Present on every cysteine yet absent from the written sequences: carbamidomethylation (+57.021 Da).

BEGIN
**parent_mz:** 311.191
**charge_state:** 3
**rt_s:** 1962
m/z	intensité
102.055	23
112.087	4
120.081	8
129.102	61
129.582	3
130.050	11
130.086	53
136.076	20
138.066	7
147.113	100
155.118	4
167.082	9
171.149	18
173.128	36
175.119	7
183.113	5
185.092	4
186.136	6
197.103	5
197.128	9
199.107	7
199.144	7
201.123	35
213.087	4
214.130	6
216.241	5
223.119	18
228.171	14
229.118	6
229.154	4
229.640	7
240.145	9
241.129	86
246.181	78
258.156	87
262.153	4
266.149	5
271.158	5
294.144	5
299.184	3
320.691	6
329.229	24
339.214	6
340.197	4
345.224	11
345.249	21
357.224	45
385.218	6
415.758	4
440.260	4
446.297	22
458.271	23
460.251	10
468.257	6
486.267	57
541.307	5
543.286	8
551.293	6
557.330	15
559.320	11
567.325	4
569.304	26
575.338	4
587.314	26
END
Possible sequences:
- TVRTEVVK, 0.99
Modifications: none | Chemical formula: C40H74N12O13 | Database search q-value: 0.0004
Marked peaks: y1 at 147.113; int(RT) at 258.156; y2 at 246.181; y1-H2O at 129.102; int(VRTE) at 486.267; y1-NH3 at 130.086; b3 at 357.224; y3 2+ at 173.128; b2 at 201.123; b5-H2O at 569.304; b5 at 587.314; a3 at 329.229; E immonium at 102.055; b4 at 458.271; y3 at 345.249; int(VV-CO) at 171.149; y5-H2O at 557.330; y2-H2O at 228.171; a5 at 559.320; int(RT-H2O) at 240.145; int(VV) at 199.144; b4 2+ at 229.640; int(EV) at 229.118; b3-H2O at 339.214; b2-H2O at 183.113; y5 at 575.338; y7 2+ at 415.758; b4-H2O at 440.260; R-NH3 immonium at 112.087; y2-NH3 at 229.154; b3-NH3 at 340.197

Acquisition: Sample conditions: organism: microbial mat metagenome (Epsilon- and Gammaproteobacteria); material: filamentous microbial biofilm; setting: shallow-water marine gas vent, about 3 m depth; extract: total protein, Laemmli buffer and urea, in-gel trypsin digest; method: label-free nanoLC-MS/MS, C18, Q Exactive HF, data-dependent acquisition. Cleavage enzyme: trypsin.